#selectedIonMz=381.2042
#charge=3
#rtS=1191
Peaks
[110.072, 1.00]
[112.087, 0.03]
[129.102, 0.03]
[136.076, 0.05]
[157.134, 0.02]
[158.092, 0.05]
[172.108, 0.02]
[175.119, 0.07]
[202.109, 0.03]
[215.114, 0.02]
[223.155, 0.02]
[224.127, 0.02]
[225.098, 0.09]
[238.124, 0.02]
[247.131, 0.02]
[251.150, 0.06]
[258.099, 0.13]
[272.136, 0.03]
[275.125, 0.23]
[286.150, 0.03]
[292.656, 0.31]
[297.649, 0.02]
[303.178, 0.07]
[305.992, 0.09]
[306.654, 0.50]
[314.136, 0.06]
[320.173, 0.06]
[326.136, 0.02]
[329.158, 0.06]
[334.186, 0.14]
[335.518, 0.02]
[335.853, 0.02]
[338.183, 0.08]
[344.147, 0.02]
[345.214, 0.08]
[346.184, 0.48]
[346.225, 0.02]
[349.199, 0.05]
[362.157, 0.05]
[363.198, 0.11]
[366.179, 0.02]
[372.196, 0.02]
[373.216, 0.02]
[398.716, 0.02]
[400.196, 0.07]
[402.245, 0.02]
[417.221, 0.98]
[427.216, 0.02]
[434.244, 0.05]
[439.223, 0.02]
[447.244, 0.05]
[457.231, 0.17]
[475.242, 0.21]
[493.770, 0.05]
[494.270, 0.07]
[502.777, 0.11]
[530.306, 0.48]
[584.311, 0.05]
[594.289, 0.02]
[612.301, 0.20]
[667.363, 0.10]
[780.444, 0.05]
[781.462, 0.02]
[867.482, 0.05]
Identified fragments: y1+ at 175.119; y4+ at 346.184; y5+ at 417.221; y6+ at 530.306; y7+ at 667.363; y7++ at 334.186; y8+ at 780.444; y9+ at 867.482; y9++ at 434.244; y10++ at 502.777; y10+++ at 335.518; b2+ at 275.125; b3+ at 362.157; b4+ at 475.242; b4++ at 238.124; b5+ at 612.301; b5++ at 306.654; b6++ at 363.198; b7++ at 398.716; y1-NH3+ at 158.092; y2-NH3+ at 215.114; y3-NH3+ at 272.136; y4-NH3+ at 329.158; y5-NH3+ at 400.196; y10-H2O++ at 493.770; b3-H2O+ at 344.147; b4-H2O+ at 457.231; b5-H2O+ at 594.289; b5-H2O++ at 297.649; a2+ at 247.131; a4+ at 447.244; int. IH-CO at 223.155; int. HS at 225.098; int. IH at 251.150; int. HSI-H2O at 320.173; int. HSI at 338.183; immonium H at 110.072; immonium R-NH3 at 112.087; y10+++ M+1 at 335.853
Peptide: HHSIHLAGGGR
Estimated probability: 0.99
Calculated mass: 1140.5901 Da | Backbone bonds with an ion: 8 of 10 | Protein match: Zinc finger protein 581 (ZNF581, Q9P0T4) | Residues: 133-143 | Protein's organism: Homo sapiens | Order not shown by the fragments: none

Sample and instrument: Species of origin: Homo sapiens. Peptides were generated by digestion with trypsin. Fragmentation method: HCD.